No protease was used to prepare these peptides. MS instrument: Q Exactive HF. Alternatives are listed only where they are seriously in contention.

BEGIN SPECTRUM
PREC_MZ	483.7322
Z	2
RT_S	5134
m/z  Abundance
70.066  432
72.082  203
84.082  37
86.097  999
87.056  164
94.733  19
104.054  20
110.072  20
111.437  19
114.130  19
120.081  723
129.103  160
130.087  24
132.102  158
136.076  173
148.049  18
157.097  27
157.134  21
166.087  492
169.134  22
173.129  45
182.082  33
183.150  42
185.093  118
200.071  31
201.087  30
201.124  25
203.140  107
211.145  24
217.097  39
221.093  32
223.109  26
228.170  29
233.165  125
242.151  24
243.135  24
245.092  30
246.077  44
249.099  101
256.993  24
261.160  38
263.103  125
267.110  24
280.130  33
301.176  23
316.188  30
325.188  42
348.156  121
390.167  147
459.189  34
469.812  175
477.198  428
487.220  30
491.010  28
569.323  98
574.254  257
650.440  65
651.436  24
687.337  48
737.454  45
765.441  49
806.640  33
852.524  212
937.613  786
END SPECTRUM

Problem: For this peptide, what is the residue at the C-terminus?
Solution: The residue is phenylalanine (F).

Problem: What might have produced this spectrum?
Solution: SPYEPLNF
Posterior probability: 0.99
Also possible: -

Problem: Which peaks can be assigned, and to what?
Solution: 70.066 (Imm-P); 86.097 (Imm-L/I); 87.056 (Imm-N); 120.081 (Imm-F); 136.076 (Imm-Y); 157.097 (a2); 166.087 (y1); 183.150 (internal PL-CO); 185.093 (b2); 211.145 (internal PL); 263.103 (y2-NH3); 280.130 (y2); 325.188 (internal PLN); 348.156 (b3); 390.167 (internal PYE); 459.189 (b4-H2O); 477.198 (b4); 487.220 (internal PYEP); 574.254 (b5); 687.337 (b6)

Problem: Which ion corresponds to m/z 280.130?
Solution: m/z 280.130 is labelled y2, which refers to the last 2 residues (NF), charge 1+.

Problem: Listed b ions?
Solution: b2, b3, b4, b5 and b6.

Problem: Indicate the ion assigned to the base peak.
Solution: The ion observed at m/z 86.097 is Imm-L/I. It represents the immonium ion of leucine or isoleucine.